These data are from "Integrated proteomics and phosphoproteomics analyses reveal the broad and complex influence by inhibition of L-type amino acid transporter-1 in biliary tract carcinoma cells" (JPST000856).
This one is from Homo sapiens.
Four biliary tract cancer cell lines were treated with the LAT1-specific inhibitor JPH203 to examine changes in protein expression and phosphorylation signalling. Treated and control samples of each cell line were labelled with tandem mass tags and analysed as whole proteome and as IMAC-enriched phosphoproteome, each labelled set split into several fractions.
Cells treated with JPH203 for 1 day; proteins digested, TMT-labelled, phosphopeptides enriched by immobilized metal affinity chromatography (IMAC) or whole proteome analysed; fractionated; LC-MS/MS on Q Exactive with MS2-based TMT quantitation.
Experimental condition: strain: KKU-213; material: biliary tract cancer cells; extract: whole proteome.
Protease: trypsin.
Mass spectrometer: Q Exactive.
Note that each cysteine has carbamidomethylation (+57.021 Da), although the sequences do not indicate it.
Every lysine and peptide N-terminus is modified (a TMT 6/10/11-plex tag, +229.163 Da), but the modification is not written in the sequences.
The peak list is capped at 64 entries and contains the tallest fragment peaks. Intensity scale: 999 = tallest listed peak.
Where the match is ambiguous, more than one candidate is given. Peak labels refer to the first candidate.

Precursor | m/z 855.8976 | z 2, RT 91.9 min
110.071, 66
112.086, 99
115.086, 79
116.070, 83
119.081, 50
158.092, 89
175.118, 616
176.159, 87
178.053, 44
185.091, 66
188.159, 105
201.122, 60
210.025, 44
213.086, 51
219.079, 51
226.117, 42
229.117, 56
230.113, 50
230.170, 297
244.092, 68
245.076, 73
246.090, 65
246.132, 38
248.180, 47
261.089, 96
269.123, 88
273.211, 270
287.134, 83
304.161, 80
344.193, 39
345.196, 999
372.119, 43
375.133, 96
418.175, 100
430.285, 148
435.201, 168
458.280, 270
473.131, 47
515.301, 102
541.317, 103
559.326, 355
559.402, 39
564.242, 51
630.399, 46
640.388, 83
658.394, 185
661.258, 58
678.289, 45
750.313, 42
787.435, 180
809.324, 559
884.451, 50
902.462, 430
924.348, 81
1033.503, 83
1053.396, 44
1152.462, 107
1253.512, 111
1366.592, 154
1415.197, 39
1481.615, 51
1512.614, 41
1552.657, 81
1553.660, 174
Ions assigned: 175.118 y1 +R, 304.161 y2 +E, 435.201 y3 +M, 564.242 y4 +E, 678.289 y5 +N, 809.324 y6 +M, 924.348 y7 +D, 1053.396 y8 +E, 1152.462 y9 +V, 1253.512 y10 +T, 1366.592 y11 +I, 345.196 b1 +D, 458.280 b2 +I, 559.326 b3 +T, 658.394 b4 +V, 787.435 b5 +E, 902.462 b6 +D, 1033.503 b7 +M, 158.092 y1-NH3, 287.134 y2-NH3, 418.175 y3-NH3, 661.258 y5-NH3, 541.317 b3-H2O, 640.388 b4-H2O, 884.451 b6-H2O, 430.285 a2, 630.399 a4, 201.122 int(TV), 229.117 int(VE), 244.092 int(NE), 245.076 int(ED), 246.090 int(MN), 261.089 int(EM), 375.133 int(MNE), 112.086 R-NH3 immonium, 230.170 cleaved tag
Proposed sequence: DITVEDMNEMER (confidence 0.99)
PTMs: only the fixed ones; Formula: C66[13C]4H116N17[15N]O27S2; Matched intensity: 76%; Backbone bonds with an ion: 11 of 11; Protein match: Cyclin-Y-like protein 1 (CCNYL1, Q8N7R7); Residues: 263-274; Residues the ladder does not order: none